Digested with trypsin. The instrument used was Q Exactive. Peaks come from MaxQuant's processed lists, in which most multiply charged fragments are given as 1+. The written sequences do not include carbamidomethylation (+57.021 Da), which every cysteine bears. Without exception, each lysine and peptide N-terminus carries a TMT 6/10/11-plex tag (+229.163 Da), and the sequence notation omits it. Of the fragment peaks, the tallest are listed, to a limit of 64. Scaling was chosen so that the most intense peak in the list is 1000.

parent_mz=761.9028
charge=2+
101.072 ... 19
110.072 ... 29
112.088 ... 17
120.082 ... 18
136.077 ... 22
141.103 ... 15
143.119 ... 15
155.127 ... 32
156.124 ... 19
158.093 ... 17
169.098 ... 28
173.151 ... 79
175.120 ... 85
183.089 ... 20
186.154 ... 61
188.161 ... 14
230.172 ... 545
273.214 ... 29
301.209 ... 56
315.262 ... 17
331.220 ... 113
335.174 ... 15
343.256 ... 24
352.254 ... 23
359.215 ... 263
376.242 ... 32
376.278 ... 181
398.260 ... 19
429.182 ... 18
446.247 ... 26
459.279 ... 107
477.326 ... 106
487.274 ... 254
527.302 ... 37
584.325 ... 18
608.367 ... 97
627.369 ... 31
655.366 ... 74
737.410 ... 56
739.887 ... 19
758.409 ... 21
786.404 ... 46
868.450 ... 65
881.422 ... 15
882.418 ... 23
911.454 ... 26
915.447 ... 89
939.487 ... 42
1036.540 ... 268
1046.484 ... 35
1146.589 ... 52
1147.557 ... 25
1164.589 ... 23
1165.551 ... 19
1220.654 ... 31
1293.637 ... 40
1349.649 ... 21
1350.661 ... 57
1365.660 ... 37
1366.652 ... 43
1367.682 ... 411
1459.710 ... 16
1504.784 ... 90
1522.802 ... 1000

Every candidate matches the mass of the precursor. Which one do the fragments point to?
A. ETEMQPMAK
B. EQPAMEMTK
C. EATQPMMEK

The answer is B, EQPAMEMTK. Matching the b and y ions to the spectrum gives 3 for A, 15 for B and 3 for C.

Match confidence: 99%
Ions assigned: 1522.80 precursor+, 230.17 whole tag, 1036.54 y7+, 359.22 b1+, 487.27 b2+, 376.28 y1+, 331.22 a1+, 459.28 a2+, 477.33 y2+, 608.37 y3+, 915.45 b6+, 655.37 b4+, 868.45 y5+, 737.41 y4+, 1146.59 y8-H2O+, 786.40 b5+, 939.49 y6+, 1046.48 b7+, 627.37 a4+, 1164.59 y8+, 758.41 a5+, 101.07 Q immonium, 584.33 b3+, 429.18 internal PAME